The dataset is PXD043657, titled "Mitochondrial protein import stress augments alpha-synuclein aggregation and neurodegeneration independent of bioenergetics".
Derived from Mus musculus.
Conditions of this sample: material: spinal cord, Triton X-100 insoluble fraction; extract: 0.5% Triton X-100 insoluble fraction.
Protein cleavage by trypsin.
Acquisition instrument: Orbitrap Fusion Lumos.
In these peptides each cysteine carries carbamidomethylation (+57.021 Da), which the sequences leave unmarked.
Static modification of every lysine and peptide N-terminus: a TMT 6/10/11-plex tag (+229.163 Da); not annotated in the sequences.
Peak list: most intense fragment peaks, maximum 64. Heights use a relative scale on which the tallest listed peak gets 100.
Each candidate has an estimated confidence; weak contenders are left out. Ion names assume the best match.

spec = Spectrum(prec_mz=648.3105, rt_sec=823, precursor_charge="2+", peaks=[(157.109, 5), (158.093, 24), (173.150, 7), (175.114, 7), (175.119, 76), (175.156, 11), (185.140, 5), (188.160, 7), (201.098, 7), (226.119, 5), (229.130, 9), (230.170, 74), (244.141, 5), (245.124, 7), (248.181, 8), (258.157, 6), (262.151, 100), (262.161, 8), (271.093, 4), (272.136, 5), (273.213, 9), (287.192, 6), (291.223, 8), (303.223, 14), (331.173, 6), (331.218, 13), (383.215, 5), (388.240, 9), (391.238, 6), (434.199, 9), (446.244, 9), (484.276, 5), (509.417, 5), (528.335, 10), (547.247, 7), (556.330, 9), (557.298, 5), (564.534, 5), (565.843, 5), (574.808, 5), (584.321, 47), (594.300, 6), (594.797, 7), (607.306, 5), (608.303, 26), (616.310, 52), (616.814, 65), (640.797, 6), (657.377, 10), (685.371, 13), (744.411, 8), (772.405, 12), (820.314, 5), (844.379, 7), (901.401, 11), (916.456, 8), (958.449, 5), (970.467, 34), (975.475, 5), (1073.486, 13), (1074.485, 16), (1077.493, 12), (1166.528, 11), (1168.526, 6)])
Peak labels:
175.119,y1
262.151,y2
331.218,b1
388.240,b2
556.330,b4
685.371,b5
772.405,b6
157.109,y1-H2O
158.093,y1-NH3
244.141,y2-H2O
245.124,y2-NH3
547.247,y5-CH4SO
844.379,y8-CH4SO
901.401,y9-CH4SO
970.467,b8-CH4SO
303.223,a1
528.335,a4
657.377,a5
744.411,a6
616.310,p-CH4SO^2
226.119,int GPA
230.170,whole tag
616.814,p-CH4SO^2 iso1
ID: TGPAESM(+15.99)DSR
Assignment confidence: almost certain, 99%
Lower-ranked matches: n/a
Elemental formula: C48[13C]4H87N14[15N]O21S | Monoisotopic mass: 1294.6026 Da | Intensity explained: 62% | Backbone bonds with an ion: 7 of 9 | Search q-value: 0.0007 | Source protein: Signal-induced proliferation-associated 1-like protein 1 (Sipa1l1, Q8C0T5) | Location: 143-152 | Species: Mus musculus | Residues whose order the peaks leave open: P3-A4, M7-D8